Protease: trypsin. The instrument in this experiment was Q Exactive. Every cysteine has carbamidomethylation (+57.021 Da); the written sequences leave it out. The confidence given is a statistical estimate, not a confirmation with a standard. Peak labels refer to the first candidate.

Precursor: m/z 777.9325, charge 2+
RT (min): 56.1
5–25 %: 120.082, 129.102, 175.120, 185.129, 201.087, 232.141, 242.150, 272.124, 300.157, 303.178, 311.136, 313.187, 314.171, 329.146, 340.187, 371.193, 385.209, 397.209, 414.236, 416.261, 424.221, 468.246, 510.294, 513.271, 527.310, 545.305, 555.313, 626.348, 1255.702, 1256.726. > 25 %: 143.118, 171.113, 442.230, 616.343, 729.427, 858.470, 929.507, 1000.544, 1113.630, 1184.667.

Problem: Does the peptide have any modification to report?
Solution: Negative.

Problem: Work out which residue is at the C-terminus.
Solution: That is arginine (R).

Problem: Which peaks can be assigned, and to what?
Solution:
y10	1000.544
y9	929.507
y11	1113.630
y8	858.470
y6	616.343
b2	171.113
y7	729.427
b5	442.230
a2	143.118
y12	1184.667
y5	545.305
b3	300.157
b4	371.193
a5	414.236
y2	232.141
y4	416.261
y3	303.178
y1	175.120
y13	1255.702
b6	555.313
b5-H2O	424.221
EAA internal	272.124
IAG internal	242.150
LEA internal	314.171
EA internal	201.087
b7	626.348
AL internal	185.129
LEAA internal	385.209

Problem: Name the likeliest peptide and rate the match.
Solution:
1. GLEAALAAELAEIAGR: very high, 99%

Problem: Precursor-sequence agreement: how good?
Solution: Using the theoretical m/z of 777.9279, one obtains an error of +5.9 ppm.

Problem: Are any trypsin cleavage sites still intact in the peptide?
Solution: There are none.